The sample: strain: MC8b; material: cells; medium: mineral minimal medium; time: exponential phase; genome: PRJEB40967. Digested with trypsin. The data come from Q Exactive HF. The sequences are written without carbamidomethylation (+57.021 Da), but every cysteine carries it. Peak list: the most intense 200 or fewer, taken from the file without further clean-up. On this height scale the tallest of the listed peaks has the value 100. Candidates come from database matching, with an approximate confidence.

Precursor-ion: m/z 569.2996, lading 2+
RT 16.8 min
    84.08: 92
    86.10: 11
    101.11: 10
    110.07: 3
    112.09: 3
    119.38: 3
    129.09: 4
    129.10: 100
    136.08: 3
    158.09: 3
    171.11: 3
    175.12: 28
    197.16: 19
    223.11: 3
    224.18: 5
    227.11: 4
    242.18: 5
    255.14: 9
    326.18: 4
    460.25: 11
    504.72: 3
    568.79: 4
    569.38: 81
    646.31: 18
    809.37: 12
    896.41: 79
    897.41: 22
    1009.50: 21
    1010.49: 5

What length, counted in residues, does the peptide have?
It contains 10 residues.

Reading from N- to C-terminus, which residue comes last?
R, arginine.

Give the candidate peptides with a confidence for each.
KISYGEGVER
Posterior probability: 99%

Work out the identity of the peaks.
84.08 imm K-NH3, 86.10 imm L/I, 101.11 a1+, 112.09 imm R-NH3, 136.08 imm Y, 158.09 y1-NH3+, 175.12 y1+, 224.18 b2-H2O+, 242.18 b2+, 460.25 y4+, 646.31 y6+, 809.37 y7+, 896.41 y8+, 897.41 y8+ iso1, 1009.50 y9+

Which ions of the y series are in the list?
y1, y4, y6, y7, y8 and y9.

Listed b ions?
b2.

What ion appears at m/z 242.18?
The peak at m/z 242.18 comes from b2+, that is, the first 2 residues (KI), charge 1+.